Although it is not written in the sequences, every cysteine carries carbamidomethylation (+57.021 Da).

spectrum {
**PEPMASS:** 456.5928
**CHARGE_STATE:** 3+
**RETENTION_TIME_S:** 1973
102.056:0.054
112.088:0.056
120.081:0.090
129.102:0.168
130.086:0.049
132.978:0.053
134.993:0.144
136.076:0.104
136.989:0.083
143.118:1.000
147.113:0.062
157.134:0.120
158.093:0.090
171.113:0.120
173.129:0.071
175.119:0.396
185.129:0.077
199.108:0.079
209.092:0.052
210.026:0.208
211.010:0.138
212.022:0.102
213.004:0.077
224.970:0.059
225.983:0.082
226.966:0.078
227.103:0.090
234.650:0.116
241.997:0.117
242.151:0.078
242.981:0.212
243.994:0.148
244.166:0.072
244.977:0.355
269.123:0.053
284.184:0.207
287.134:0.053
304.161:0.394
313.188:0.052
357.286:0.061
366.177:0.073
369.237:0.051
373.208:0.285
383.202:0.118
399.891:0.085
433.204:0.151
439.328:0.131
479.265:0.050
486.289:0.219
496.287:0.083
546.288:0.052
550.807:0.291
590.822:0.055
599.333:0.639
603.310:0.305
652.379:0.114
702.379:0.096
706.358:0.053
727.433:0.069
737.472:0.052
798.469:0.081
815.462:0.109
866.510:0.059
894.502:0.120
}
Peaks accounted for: y1 = 175.119 | y2 = 304.161 | y3 = 433.204 | y4 = 546.288 | y5 = 603.310 | y6 = 702.379 | y7 = 815.462 | y8^2 = 486.289 | y9^2 = 550.807 | y10^2 = 599.333 | y10^3 = 399.891 | b2 = 171.113 | y1-NH3 = 158.093 | y2-NH3 = 287.134 | y10-NH3^2 = 590.822 | a2 = 143.118 | int PE-CO = 199.108 | int PE-H2O = 209.092 | int PE = 227.103 | int PER = 383.202 | int IPER = 496.287 | int PERLVG = 652.379 | immonium E = 102.056 | immonium R-NH3 = 112.088
First choice: GIPERLVGLEER
Conf.: 0.99
Next best: none
Mods: none; Precursor mass error: -0.2 ppm; Bond coverage: 10 of 11; Protein match: Dynein axonemal heavy chain 1 (DNAH1, Q9P2D7); Residues: 873-884; Taxon: Homo sapiens; Neutral mass: 1366.757 Da; Order not fixed by the main ion series: G1-I2

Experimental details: The material is from Homo sapiens. Sample details: material: ejaculated spermatozoa. Protein cleavage by trypsin. For these spectra the fragmentation method was HCD.